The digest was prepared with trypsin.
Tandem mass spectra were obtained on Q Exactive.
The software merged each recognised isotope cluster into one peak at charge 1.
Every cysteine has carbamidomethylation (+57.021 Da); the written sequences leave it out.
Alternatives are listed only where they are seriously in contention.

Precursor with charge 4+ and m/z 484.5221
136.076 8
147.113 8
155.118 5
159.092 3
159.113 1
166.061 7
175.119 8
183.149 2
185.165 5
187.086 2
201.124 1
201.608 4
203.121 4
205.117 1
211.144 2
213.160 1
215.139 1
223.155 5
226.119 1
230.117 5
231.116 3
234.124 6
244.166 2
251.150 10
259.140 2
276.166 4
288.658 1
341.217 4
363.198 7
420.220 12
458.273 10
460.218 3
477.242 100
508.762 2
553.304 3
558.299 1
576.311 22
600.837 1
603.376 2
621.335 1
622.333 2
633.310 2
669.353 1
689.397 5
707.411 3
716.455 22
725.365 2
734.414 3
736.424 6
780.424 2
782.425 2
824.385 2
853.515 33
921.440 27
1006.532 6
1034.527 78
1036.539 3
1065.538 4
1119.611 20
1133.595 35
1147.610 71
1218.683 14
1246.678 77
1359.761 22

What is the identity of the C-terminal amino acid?
Arginine, R.

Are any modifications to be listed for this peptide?
None.

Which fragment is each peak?
175.119 (y1+), 276.166 (y2+), 363.198 (y3+), 420.220 (y4+), 477.242 (y5+), 576.311 (y6+), 288.658 (y6++), 689.397 (y7+), 211.144 (b2+), 669.353 (b7+), 1034.527 (b10+), 1147.610 (b11+), 1246.678 (b12+), 1359.761 (b13+), 259.140 (y2-NH3+), 201.608 (y4-H2O++), 460.218 (y5-NH3+), 230.117 (y5-H2O++), 558.299 (y6-H2O+), 508.762 (b10-H2O++), 183.149 (a2+), 1006.532 (a10+), 1119.611 (a11+), 1218.683 (a12+), 185.165 (int IV-CO), 201.124 (int SI), 213.160 (int IV), 223.155 (int IH-CO), 251.150 (int IH)

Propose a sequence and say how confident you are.
IPGGKESIHDIVLVGGSTR (firm, 99%)

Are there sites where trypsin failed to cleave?
1 left uncut: after K5.

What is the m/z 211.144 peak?
The annotation at m/z 211.144 is b2+, which stands for the first 2 residues (IP), charge 1+.

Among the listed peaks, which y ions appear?
y1, y2, y3, y4, y5, y6 and y7.

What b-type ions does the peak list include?
b2, b7, b10, b11, b12 and b13.